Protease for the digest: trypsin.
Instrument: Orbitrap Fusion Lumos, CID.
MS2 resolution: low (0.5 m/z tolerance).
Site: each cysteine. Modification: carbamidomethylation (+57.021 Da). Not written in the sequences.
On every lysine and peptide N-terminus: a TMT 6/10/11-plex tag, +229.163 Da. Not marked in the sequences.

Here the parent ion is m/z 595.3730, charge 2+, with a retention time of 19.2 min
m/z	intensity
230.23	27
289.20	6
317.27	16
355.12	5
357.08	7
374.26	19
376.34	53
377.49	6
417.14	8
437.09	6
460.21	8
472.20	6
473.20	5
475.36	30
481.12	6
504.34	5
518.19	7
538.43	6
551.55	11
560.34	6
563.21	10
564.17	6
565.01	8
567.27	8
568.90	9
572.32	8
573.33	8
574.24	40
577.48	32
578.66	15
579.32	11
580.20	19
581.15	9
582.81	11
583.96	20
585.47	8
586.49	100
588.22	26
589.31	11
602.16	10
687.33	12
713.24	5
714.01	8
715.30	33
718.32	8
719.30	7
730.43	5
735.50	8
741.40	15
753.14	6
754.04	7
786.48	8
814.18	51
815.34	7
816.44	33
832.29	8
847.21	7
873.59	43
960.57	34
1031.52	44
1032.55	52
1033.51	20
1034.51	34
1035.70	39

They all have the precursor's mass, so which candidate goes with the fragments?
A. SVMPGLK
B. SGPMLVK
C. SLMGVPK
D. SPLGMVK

The answer is SGPMLVK, option B.

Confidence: secure, 99%
Interpreted peaks:
* 289.20 = a1
* 317.27 = b1
* 374.26 = b2
* 376.34 = y1
* 377.49 = y1 iso1
* 475.36 = y2
* 586.49 = precursor-H2O(2+)
* 588.22 = y3
* 589.31 = y3 iso1
* 602.16 = b4
* 715.30 = b5
* 786.48 = a6
* 816.44 = y5
* 873.59 = y6